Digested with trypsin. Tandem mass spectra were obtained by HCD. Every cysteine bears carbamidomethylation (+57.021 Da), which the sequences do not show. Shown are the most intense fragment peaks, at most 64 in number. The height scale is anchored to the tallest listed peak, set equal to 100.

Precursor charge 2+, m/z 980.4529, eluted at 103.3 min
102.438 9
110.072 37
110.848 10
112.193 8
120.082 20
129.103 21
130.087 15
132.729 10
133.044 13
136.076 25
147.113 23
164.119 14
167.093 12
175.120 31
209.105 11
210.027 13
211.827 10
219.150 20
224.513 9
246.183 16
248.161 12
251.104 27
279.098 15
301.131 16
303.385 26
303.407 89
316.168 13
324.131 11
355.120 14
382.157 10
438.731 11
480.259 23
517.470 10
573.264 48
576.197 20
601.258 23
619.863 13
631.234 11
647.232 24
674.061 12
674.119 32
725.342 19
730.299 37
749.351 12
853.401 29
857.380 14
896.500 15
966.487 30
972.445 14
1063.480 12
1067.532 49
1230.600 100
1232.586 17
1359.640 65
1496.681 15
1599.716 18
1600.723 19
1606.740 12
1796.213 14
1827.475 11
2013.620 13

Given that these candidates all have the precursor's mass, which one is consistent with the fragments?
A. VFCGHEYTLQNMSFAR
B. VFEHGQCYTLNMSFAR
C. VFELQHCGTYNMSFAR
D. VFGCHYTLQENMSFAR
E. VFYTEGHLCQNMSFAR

The answer is A, VFCGHEYTLQNMSFAR. Series b and y, matched ions: 11 for A, 4 for B, 4 for C, 7 for D and 5 for E.

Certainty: 0.99
Peak identities: y1 (175.12) | y4 (480.26) | y6 (725.34) | y7 (853.40) | y8 (966.49) | y9 (1067.53) | y10 (1230.60) | y11 (1359.64) | y14^2+ (857.38) | b5 (601.26) | b6 (730.30) | a2 (219.15) | a5 (573.26) | int GHE (324.13) | int CGH (355.12) | imm(H) (110.07) | imm(F) (120.08) | imm(C(cam)) (133.04) | imm(Y) (136.08)